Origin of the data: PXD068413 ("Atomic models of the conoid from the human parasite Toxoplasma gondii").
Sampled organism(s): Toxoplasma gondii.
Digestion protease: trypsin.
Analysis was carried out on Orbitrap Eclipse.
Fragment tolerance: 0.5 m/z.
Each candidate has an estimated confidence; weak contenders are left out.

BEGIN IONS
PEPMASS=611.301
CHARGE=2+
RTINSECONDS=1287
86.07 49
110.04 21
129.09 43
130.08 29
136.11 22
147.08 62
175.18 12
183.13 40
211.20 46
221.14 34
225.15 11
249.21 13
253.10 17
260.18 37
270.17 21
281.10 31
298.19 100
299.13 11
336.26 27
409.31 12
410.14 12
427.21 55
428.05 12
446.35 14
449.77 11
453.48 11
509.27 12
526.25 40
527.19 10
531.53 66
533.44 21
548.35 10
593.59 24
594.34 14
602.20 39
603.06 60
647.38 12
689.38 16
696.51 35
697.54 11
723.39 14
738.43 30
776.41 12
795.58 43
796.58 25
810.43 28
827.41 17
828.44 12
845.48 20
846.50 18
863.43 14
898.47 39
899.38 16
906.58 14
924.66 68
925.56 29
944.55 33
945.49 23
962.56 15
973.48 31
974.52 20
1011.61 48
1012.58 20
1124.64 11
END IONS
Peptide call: C(+57.02)HEVYSSVIK
Estimated confidence: firm
Modifications: carbamidomethylation on C1 | Chemical formula: C53H84N14O17S | Calculated monoisotopic mass: 1220.5860 Da | Protein match: Doublecortin domain-containing protein (TGME49_256030, A0A125YHL5) | Location: 118-127
Labelled peaks: 86.07 [Imm-L/I], 110.04 [Imm-H], 129.09 [y1-H2O], 136.11 [Imm-Y], 147.08 [y1], 260.18 [y2], 270.17 [a2], 298.19 [b2], 427.21 [b3], 428.05 [b3 M+1], 446.35 [y4], 526.25 [b4], 527.19 [b4 M+1], 531.53 [y9^2], 533.44 [y5], 602.20 [precursor-H2O^2], 689.38 [b5], 696.51 [y6], 697.54 [y6 M+1], 776.41 [b6], 795.58 [y7], 796.58 [y7 M+1], 845.48 [b7-H2O], 863.43 [b7], 906.58 [y8-H2O], 924.66 [y8], 925.56 [y8 M+1], 962.56 [b8]